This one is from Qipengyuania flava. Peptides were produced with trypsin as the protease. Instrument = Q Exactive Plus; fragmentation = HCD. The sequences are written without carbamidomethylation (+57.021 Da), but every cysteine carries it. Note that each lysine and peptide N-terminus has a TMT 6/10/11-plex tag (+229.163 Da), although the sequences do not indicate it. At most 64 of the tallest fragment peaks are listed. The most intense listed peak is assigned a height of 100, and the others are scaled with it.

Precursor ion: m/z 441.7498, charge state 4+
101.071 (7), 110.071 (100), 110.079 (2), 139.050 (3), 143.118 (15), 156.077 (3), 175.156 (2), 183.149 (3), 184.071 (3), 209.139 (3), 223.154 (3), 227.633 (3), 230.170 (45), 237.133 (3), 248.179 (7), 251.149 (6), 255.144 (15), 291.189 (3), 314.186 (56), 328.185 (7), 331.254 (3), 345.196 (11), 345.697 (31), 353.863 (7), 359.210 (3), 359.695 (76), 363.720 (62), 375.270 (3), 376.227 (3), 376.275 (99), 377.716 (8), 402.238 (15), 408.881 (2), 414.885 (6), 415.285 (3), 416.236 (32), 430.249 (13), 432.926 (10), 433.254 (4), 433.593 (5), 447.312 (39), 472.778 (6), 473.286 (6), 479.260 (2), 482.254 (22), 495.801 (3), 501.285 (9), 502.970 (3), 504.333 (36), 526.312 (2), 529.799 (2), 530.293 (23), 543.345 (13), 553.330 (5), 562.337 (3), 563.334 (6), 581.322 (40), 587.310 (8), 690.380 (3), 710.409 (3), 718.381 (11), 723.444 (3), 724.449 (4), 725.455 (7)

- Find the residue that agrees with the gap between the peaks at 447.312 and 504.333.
  Between the peaks lies a gap of 57.021, matching glycine (G), for which the residue mass is 57.021.

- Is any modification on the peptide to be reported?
  No modification to report.

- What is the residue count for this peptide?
  Number of residues: 12.

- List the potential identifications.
  DHVHILDNSGAK - very high

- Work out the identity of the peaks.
  immonium H	110.071
y1	376.275
b4^2	359.695
cleaved tag	230.170
b3	581.322
y2	447.312
y3	504.333
b5^2	416.236
b7^2	530.293
b2	482.254
b1	345.196
b4	718.381
b8^2	587.310
b7^3	353.863
int HI	251.149
b6^2	472.778
a3	553.330
int HV	237.133
int HI-CO	223.154
int HV-CO	209.139
int HILD	479.260

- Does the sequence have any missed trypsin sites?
  Missed cleavages: none.